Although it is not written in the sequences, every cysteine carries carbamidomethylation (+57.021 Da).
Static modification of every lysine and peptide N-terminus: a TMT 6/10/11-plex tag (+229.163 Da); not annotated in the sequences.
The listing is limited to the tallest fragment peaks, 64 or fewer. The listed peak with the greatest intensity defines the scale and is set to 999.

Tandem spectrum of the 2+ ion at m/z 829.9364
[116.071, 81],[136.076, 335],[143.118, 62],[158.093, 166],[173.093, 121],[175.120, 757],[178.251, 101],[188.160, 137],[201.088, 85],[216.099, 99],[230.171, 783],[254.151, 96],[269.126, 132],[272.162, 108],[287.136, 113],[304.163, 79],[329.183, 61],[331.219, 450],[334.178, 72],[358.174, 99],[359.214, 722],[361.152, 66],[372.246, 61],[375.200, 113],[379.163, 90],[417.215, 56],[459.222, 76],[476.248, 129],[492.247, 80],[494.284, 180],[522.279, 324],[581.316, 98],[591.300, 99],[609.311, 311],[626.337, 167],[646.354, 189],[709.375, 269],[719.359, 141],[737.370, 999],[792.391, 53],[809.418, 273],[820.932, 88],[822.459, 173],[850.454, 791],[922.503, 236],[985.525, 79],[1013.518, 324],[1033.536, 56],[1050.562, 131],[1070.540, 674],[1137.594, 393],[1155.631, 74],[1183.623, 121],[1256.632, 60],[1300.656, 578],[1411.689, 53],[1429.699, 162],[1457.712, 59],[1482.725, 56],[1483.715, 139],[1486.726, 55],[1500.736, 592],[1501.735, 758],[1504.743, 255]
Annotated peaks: 175.12 y1, 304.16 y2, 375.20 y3, 476.25 y4, 646.35 y6, 809.42 y7, 922.50 y8, 1050.56 y9, 1137.59 y10, 1300.66 y11, 359.21 b1, 522.28 b2, 609.31 b3, 737.37 b4, 850.45 b5, 1013.52 b6, 1070.54 b7, 1183.62 b8, 158.09 y1-NH3, 287.14 y2-NH3, 358.17 y3-NH3, 459.22 y4-NH3, 792.39 y7-NH3, 1033.54 y9-NH3, 591.30 b3-H2O, 719.36 b4-H2O, 331.22 a1, 494.28 a2, 581.32 a3, 709.38 a4, 822.46 a5, 985.53 a6, 1155.63 a8, 820.93 p-H2O^2, 173.09 internal TA, 201.09 internal AE, 216.10 internal SQ, 254.15 internal GIT-H2O, 272.16 internal GIT, 329.18 internal SQL, 334.18 internal LYG, 361.15 internal YSQ-H2O, 379.16 internal YSQ, 492.25 internal YSQL, 136.08 Y immonium, 230.17 intact tag
Possible peptides: {"EYSQLYGITAER": 0.99}
Molecular formula: C71[13C]4H116N17[15N]O24; Calculated mass: 1657.8514 Da; Precursor error: +4.1 ppm; Explained intensity: 79%; Source protein: Aspartate carbamoyltransferase catalytic subunit (pyrB, B8FT13); Protein's organism: Desulfitobacterium hafniense; Measured neutral mass: 1657.858 Da; Stretches of unproven order: none

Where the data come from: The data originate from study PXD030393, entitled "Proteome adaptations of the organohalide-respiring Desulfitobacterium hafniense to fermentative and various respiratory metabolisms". The sample material stems from Desulfitobacterium hafniense DCB-2. Conditions of this sample: strain: DCB-2; material: cells; extract: OFF-Gel peptide fraction; fraction: 02. The peptides come from proteins digested with trypsin. Which instrument and fragmentation? Orbitrap Fusion Lumos and HCD.